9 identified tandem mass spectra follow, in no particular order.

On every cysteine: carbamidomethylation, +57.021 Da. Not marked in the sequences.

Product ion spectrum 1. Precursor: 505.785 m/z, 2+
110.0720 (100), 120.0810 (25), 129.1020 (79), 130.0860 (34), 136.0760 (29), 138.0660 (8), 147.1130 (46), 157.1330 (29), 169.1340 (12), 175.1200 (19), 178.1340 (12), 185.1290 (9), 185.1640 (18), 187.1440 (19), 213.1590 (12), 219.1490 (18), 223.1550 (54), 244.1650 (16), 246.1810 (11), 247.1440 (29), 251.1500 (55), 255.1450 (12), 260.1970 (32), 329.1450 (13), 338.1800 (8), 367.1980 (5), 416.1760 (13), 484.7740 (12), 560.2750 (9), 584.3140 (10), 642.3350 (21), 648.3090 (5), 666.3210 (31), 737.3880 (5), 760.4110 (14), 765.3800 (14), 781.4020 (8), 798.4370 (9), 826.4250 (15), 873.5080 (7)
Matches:
1. HLSVNDVVK (0.99)
Theoretical neutral mass: 1009.5556 Da | Organism: Neurospora crassa | Order not fixed by the main ion series: V4-D6
Interpreted peaks:
110.0720 100 imm(H)
120.0810 25 none
129.1020 79 y1-H2O
130.0860 34 y1-NH3
136.0760 29 none
138.0660 8 none
147.1130 46 y1
157.1330 29 none
169.1340 12 none
175.1200 19 none
178.1340 12 none
185.1290 9 none
185.1640 18 none
187.1440 19 none
213.1590 12 none
219.1490 18 none
223.1550 54 a2
244.1650 16 none
246.1810 11 y2
247.1440 29 none
251.1500 55 b2
255.1450 12 none
260.1970 32 none
329.1450 13 int VND
338.1800 8 b3
367.1980 5 none
416.1760 13 int SVND
484.7740 12 none
560.2750 9 none
584.3140 10 none
642.3350 21 none
648.3090 5 b6-H2O
666.3210 31 b6
737.3880 5 a7
760.4110 14 y7
765.3800 14 b7
781.4020 8 none
798.4370 9 none
826.4250 15 none
873.5080 7 y8

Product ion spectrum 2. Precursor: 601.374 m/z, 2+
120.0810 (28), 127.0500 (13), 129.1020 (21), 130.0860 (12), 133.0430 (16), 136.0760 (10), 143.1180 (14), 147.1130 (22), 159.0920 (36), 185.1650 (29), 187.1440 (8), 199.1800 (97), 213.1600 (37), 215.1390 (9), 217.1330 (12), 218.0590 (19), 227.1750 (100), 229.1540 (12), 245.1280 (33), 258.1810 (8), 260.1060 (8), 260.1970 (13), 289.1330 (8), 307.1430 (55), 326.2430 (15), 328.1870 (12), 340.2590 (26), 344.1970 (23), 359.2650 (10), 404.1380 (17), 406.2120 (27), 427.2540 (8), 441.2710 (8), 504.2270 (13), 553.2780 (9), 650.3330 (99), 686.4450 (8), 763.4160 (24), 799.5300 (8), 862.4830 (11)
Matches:
1. LLIVIPFVCK (0.99)
Theoretical neutral mass: 1200.7304 Da | Organism: Neurospora crassa | Order not fixed by the main ion series: none
Interpreted peaks:
120.0810 28 imm(F)
127.0500 13 none
129.1020 21 y1-H2O
130.0860 12 y1-NH3
133.0430 16 imm(C(cam))
136.0760 10 none
143.1180 14 none
147.1130 22 y1
159.0920 36 none
185.1650 29 int IV-CO
187.1440 8 none
199.1800 97 a2
213.1600 37 int IV
215.1390 9 none
217.1330 12 int PF-CO
218.0590 19 none
227.1750 100 b2
229.1540 12 none
245.1280 33 int PF
258.1810 8 none
260.1060 8 int VC
260.1970 13 none
289.1330 8 y2-H2O
307.1430 55 y2
326.2430 15 int LIV
328.1870 12 none
340.2590 26 b3
344.1970 23 int PFV
359.2650 10 none
404.1380 17 none
406.2120 27 y3
427.2540 8 none
441.2710 8 none
504.2270 13 int PFVC
553.2780 9 y4
650.3330 99 y5
686.4450 8 none
763.4160 24 y6
799.5300 8 none
862.4830 11 y7

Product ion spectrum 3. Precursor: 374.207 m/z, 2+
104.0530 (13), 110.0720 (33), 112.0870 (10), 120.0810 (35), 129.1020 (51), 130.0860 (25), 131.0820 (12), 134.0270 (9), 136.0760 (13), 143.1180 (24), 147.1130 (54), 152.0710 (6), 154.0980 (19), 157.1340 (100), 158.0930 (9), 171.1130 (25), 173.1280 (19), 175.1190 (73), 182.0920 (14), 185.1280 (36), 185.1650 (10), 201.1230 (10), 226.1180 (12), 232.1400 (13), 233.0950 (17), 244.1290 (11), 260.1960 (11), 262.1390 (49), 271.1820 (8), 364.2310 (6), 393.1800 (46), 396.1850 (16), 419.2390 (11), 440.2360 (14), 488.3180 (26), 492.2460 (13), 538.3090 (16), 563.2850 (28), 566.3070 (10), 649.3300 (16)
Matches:
1. ALAVMDK (0.99)
Theoretical neutral mass: 746.3997 Da | Organism: Neurospora crassa | Order not fixed by the main ion series: A1-L2
Interpreted peaks:
104.0530 13 imm(M)
110.0720 33 none
112.0870 10 none
120.0810 35 none
129.1020 51 y1-H2O
130.0860 25 y1-NH3
131.0820 12 none
134.0270 9 none
136.0760 13 none
143.1180 24 int AV-CO
147.1130 54 y1
152.0710 6 none
154.0980 19 none
157.1340 100 a2
158.0930 9 none
171.1130 25 int AV
173.1280 19 none
175.1190 73 none
182.0920 14 none
185.1280 36 b2
185.1650 10 none
201.1230 10 none
226.1180 12 none
232.1400 13 none
233.0950 17 none
244.1290 11 y2-H2O
260.1960 11 none
262.1390 49 y2
271.1820 8 none
364.2310 6 none
393.1800 46 y3
396.1850 16 none
419.2390 11 none
440.2360 14 none
488.3180 26 none
492.2460 13 y4
538.3090 16 none
563.2850 28 y5
566.3070 10 none
649.3300 16 none

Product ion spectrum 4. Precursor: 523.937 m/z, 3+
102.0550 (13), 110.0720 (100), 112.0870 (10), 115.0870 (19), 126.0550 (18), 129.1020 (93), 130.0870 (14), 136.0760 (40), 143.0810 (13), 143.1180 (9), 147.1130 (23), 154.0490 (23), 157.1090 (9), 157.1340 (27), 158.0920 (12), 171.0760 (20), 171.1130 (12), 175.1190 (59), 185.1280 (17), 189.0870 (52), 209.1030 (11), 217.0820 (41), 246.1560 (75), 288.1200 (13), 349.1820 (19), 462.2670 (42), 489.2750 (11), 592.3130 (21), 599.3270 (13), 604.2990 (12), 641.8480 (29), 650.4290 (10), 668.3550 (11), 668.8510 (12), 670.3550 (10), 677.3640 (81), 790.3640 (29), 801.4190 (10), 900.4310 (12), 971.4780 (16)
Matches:
1. SEAVVREEAHLSSR (0.99)
Theoretical neutral mass: 1568.7907 Da | Organism: Neurospora crassa | Order not fixed by the main ion series: S1-E2, V5-E8
Interpreted peaks:
102.0550 13 imm(E)
110.0720 100 imm(H)
112.0870 10 imm(R-NH3)
115.0870 19 none
126.0550 18 none
129.1020 93 none
130.0870 14 none
136.0760 40 none
143.0810 13 none
143.1180 9 int AV-CO
147.1130 23 none
154.0490 23 none
157.1090 9 y1-H2O
157.1340 27 none
158.0920 12 y1-NH3
171.0760 20 none
171.1130 12 int AV
175.1190 59 y1
185.1280 17 none
189.0870 52 a2
209.1030 11 int AH
217.0820 41 b2
246.1560 75 none
288.1200 13 b3
349.1820 19 y3
462.2670 42 y4
489.2750 11 none
592.3130 21 y10++
599.3270 13 y5
604.2990 12 none
641.8480 29 y11++
650.4290 10 none
668.3550 11 y12-H2O++
668.8510 12 y12-NH3++
670.3550 10 y6
677.3640 81 y12++
790.3640 29 none
801.4190 10 none
900.4310 12 b8
971.4780 16 b9

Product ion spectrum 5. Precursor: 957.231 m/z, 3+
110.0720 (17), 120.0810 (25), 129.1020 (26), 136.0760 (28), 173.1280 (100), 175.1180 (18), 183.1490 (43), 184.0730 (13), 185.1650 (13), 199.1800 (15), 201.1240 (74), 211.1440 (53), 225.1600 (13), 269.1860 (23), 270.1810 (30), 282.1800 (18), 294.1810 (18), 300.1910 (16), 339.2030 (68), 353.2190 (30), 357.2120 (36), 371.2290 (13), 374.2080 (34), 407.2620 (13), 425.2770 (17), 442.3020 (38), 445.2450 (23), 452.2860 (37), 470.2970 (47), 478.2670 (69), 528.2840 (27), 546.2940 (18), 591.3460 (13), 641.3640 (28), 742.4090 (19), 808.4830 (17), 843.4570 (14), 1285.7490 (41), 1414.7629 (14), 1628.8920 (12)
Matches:
1. SLVGLIPLYATLTLEPELINKLPSFK (0.90)
Theoretical neutral mass: 2868.6616 Da | Organism: Neurospora crassa | Order not fixed by the main ion series: S1-L2, I6-E15, P16-K21, P23-S24, F25-K26
Interpreted peaks:
110.0720 17 none
120.0810 25 imm(F)
129.1020 26 y1-H2O
136.0760 28 imm(Y)
173.1280 100 a2
175.1180 18 none
183.1490 43 int IP-CO
184.0730 13 none
185.1650 13 none
199.1800 15 none
201.1240 74 b2
211.1440 53 int IP
225.1600 13 none
269.1860 23 none
270.1810 30 int LVG
282.1800 18 b3-H2O
294.1810 18 y2
300.1910 16 b3
339.2030 68 b4-H2O
353.2190 30 none
357.2120 36 b4
371.2290 13 none
374.2080 34 int PLY
407.2620 13 none
425.2770 17 none
442.3020 38 a5
445.2450 23 int PLYA
452.2860 37 b5-H2O
470.2970 47 b5
478.2670 69 y4
528.2840 27 none
546.2940 18 int PLYAT
591.3460 13 y5
641.3640 28 none
742.4090 19 none
808.4830 17 none
843.4570 14 none
1285.7490 41 y11
1414.7629 14 none
1628.8920 12 none

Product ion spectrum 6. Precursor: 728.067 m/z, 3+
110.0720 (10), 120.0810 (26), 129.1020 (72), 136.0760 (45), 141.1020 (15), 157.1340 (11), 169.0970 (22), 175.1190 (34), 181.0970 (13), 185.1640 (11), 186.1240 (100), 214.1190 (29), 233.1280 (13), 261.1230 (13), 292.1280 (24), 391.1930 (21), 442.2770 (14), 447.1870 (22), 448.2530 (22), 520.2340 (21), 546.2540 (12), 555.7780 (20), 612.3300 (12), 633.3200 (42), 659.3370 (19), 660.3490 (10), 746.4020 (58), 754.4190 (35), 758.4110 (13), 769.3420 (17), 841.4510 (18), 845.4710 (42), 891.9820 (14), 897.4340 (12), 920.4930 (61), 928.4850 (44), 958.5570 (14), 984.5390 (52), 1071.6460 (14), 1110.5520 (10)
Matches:
1. LAPYADVLVVNVSSPNTPGLR (0.90)
Theoretical neutral mass: 2181.1794 Da | Organism: Neurospora crassa | Order not fixed by the main ion series: L1-V12, P15-T17, P18-L20
Interpreted peaks:
110.0720 10 none
120.0810 26 none
129.1020 72 none
136.0760 45 imm(Y)
141.1020 15 none
157.1340 11 a2
169.0970 22 none
175.1190 34 y1
181.0970 13 none
185.1640 11 none
186.1240 100 none
214.1190 29 none
233.1280 13 none
261.1230 13 none
292.1280 24 none
391.1930 21 none
442.2770 14 y4
447.1870 22 int PYAD
448.2530 22 none
520.2340 21 none
546.2540 12 int PYADV
555.7780 20 none
612.3300 12 none
633.3200 42 none
659.3370 19 int PYADVL
660.3490 10 none
746.4020 58 none
754.4190 35 y7
758.4110 13 none
769.3420 17 none
841.4510 18 y8
845.4710 42 none
891.9820 14 none
897.4340 12 none
920.4930 61 none
928.4850 44 y9
958.5570 14 none
984.5390 52 none
1071.6460 14 none
1110.5520 10 none
Likely also present: NVKGPVREDDILVLLESER [z=3] - b2 214.12, y3 391.19, y4 520.23, y5 633.32, y6 746.40, y7 845.47, y8 958.56, y9 1071.65, b10 1110.55

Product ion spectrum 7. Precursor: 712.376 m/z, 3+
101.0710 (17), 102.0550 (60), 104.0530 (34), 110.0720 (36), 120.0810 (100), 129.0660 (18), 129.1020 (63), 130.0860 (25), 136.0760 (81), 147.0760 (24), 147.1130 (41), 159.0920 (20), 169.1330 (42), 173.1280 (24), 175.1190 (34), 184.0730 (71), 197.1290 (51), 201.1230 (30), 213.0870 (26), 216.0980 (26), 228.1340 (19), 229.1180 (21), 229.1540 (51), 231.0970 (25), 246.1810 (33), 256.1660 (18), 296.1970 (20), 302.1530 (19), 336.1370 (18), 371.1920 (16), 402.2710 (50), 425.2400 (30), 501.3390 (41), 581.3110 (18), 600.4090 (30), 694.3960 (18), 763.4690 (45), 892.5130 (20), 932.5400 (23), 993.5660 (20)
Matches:
1. SSPVVELTEAETEYVVGVVK (0.99)
Theoretical neutral mass: 2134.1045 Da | Organism: Neurospora crassa | Order not fixed by the main ion series: S1-V4, V5-E11
Interpreted peaks:
101.0710 17 none
102.0550 60 imm(E)
104.0530 34 none
110.0720 36 none
120.0810 100 none
129.0660 18 none
129.1020 63 y1-H2O
130.0860 25 y1-NH3
136.0760 81 imm(Y)
147.0760 24 a2
147.1130 41 y1
159.0920 20 none
169.1330 42 none
173.1280 24 y3++
175.1190 34 none
184.0730 71 none
197.1290 51 none
201.1230 30 none
213.0870 26 none
216.0980 26 none
228.1340 19 none
229.1180 21 none
229.1540 51 y2-NH3
231.0970 25 none
246.1810 33 y2
256.1660 18 int VVG
296.1970 20 int PVV
302.1530 19 none
336.1370 18 none
371.1920 16 b4
402.2710 50 y4
425.2400 30 int PVVE
501.3390 41 y5
581.3110 18 none
600.4090 30 y6
694.3960 18 none
763.4690 45 y7
892.5130 20 y8
932.5400 23 none
993.5660 20 y9

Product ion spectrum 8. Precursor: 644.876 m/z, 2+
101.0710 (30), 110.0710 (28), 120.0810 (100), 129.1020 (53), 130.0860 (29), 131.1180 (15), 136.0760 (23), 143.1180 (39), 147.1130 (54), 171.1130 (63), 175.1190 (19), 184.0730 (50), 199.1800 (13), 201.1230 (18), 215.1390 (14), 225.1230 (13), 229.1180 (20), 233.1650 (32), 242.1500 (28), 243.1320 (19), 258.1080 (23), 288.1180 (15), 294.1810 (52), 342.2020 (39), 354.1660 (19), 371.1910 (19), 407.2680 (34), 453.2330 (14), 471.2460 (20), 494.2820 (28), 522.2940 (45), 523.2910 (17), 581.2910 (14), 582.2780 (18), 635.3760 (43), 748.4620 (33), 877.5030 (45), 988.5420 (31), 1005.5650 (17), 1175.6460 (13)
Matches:
1. LGLQEILDLFK (0.99)
Theoretical neutral mass: 1287.7438 Da | Organism: Neurospora crassa | Order not fixed by the main ion series: L1-G2
Interpreted peaks:
101.0710 30 imm(Q)
110.0710 28 none
120.0810 100 imm(F)
129.1020 53 y1-H2O
130.0860 29 y1-NH3
131.1180 15 none
136.0760 23 none
143.1180 39 a2
147.1130 54 y1
171.1130 63 b2
175.1190 19 none
184.0730 50 none
199.1800 13 none
201.1230 18 int LD-CO
215.1390 14 int EI-CO
225.1230 13 int EI-H2O
229.1180 20 int LD
233.1650 32 none
242.1500 28 int LQ
243.1320 19 int EI
258.1080 23 int QE
288.1180 15 none
294.1810 52 y2
342.2020 39 int ILD
354.1660 19 none
371.1910 19 int LQE
407.2680 34 y3
453.2330 14 none
471.2460 20 int EILD
494.2820 28 y8-H2O++
522.2940 45 y4
523.2910 17 b5-H2O
581.2910 14 none
582.2780 18 none
635.3760 43 y5
748.4620 33 y6
877.5030 45 y7
988.5420 31 y8-NH3
1005.5650 17 y8
1175.6460 13 none

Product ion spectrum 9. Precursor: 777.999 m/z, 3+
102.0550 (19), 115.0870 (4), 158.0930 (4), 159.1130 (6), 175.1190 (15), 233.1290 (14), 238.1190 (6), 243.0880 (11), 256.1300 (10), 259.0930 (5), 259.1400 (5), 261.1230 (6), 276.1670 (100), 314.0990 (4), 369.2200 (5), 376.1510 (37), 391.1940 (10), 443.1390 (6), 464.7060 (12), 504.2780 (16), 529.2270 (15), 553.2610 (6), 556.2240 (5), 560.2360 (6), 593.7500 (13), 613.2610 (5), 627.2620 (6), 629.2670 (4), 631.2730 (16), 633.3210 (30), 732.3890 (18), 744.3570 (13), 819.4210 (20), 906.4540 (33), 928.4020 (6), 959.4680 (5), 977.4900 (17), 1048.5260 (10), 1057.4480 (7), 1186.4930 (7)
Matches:
1. PYDPSALS[Phospho]DEEAASSVELDTR (0.99)
Theoretical neutral mass: 2330.9791 Da | Organism: Neurospora crassa | Order not fixed by the main ion series: P1-Y2, P4-S5, S8-E11
Interpreted peaks:
102.0550 19 imm(E)
115.0870 4 none
158.0930 4 y1-NH3
159.1130 6 none
175.1190 15 y1
233.1290 14 a2
238.1190 6 int PSA-H2O
243.0880 11 none
256.1300 10 int PSA
259.0930 5 int EE
259.1400 5 y2-NH3
261.1230 6 b2
276.1670 100 y2
314.0990 4 none
369.2200 5 none
376.1510 37 b3
391.1940 10 y3
443.1390 6 none
464.7060 12 none
504.2780 16 y4
529.2270 15 none
553.2610 6 none
556.2240 5 none
560.2360 6 b5
593.7500 13 none
613.2610 5 b6-H2O
627.2620 6 none
629.2670 4 none
631.2730 16 b6
633.3210 30 y5
732.3890 18 y6
744.3570 13 b7
819.4210 20 y7
906.4540 33 y8
928.4020 6 b9-H3PO4
959.4680 5 none
977.4900 17 y9
1048.5260 10 y10
1057.4480 7 b10-H3PO4
1186.4930 7 b11-H3PO4

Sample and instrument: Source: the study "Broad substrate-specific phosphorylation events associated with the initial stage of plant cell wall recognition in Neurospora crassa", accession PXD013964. Sample origin: Neurospora crassa. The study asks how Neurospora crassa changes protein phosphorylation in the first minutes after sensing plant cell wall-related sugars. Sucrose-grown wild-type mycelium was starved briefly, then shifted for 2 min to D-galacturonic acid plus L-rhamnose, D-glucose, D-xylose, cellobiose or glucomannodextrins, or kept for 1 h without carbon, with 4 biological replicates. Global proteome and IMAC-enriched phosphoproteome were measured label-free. The enzyme used for digestion was trypsin. The mass spectrometer used for acquisition was Q Exactive.